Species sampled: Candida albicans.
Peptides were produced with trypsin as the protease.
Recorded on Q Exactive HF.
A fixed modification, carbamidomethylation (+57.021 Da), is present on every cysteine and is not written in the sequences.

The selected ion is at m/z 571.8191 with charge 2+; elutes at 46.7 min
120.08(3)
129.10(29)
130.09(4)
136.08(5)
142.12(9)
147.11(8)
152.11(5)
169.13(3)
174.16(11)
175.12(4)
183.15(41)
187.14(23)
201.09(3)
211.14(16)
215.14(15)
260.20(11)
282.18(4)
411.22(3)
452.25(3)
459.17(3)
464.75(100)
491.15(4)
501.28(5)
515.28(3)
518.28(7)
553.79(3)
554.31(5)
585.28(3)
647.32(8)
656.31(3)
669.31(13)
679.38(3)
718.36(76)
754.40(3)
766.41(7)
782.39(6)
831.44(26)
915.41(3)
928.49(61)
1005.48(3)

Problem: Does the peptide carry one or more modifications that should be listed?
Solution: No.

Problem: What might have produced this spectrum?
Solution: LTPIAEEELK
Assignment confidence: confident, 99%
Next best: -

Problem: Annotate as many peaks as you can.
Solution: 129.10 [y1-H2O] | 130.09 [y1-NH3] | 147.11 [y1] | 183.15 [internal PI-CO] | 187.14 [a2] | 201.09 [internal AE] | 211.14 [internal PI] | 215.14 [b2] | 260.20 [y2] | 282.18 [internal PIA] | 411.22 [internal PIAE] | 459.17 [internal AEEE] | 464.75 [y8^2+] | 515.28 [y9^2+] | 518.28 [y4] | 647.32 [y5] | 669.31 [internal PIAEEE] | 718.36 [y6] | 754.40 [b7] | 831.44 [y7] | 928.49 [y8]

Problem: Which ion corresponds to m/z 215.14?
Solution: mz=215.14; ion=b2; description=the first 2 residues (LT), charge 1+

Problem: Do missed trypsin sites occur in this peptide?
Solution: No.